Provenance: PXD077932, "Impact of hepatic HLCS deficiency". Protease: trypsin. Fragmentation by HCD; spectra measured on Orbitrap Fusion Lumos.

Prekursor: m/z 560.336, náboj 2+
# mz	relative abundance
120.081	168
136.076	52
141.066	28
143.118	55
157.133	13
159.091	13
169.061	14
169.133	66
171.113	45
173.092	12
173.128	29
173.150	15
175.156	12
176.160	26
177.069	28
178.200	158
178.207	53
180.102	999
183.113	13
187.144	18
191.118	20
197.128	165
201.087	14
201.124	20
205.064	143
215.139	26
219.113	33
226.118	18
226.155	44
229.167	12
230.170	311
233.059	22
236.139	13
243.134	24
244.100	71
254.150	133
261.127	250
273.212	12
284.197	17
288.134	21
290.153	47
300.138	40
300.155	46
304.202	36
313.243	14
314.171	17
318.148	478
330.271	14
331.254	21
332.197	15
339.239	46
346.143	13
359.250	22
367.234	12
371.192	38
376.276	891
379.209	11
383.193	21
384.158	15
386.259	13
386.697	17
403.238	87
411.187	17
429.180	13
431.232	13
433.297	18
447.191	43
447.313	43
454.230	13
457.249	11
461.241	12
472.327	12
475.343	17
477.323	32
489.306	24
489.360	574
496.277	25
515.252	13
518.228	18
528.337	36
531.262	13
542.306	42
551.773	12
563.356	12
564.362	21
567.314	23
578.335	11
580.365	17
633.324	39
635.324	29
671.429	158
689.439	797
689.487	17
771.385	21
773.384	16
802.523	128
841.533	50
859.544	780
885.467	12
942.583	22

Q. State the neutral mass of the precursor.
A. The m/z less the proton mass (1.00728), all multiplied by 2, is 1118.657 Da.

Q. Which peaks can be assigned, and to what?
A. 376.276 = y1 +K(+229.16); 489.360 = y2 +L; 689.439 = y4 +EA; 802.523 = y5 +L; 859.544 = y6 +G; 261.127 = b2 +LM(+15.99); 318.148 = b3 +G; 431.232 = b4 +L; 359.250 = y1-NH3; 671.429 = y4-H2O; 841.533 = y6-H2O; 942.583 = y7-CH4SO; 197.128 = b2-CH4SO; 254.150 = b3-CH4SO; 300.138 = b3-H2O; 367.234 = b4-CH4SO; 496.277 = b5-CH4SO; 567.314 = b6-CH4SO; 290.153 = a3; 403.238 = a4; 528.337 = precursor-CH4SO++; 143.118 = internal GL-CO; 171.113 = internal GL; 173.092 = internal EA-CO; 177.069 = internal M(+15.99)G-CO; 201.087 = internal EA; 205.064 = internal M(+15.99)G; 215.139 = internal LE-CO; 243.134 = internal LE; 300.155 = internal GLE; 314.171 = internal LEA; 371.192 = internal GLEA; 447.191 = internal M(+15.99)GLE; 230.170 = whole tag

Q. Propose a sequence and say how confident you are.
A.
  LM(+15.99)GLEALK(+229.16) - 0.98

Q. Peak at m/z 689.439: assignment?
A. m/z: 689.439 | Ion: y4 | Description: the last 4 residues (EALK), charge 1+

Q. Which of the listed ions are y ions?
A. y1, y2, y4, y5 and y6.

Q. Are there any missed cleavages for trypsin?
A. None present.

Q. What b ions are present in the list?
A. b2, b3 and b4.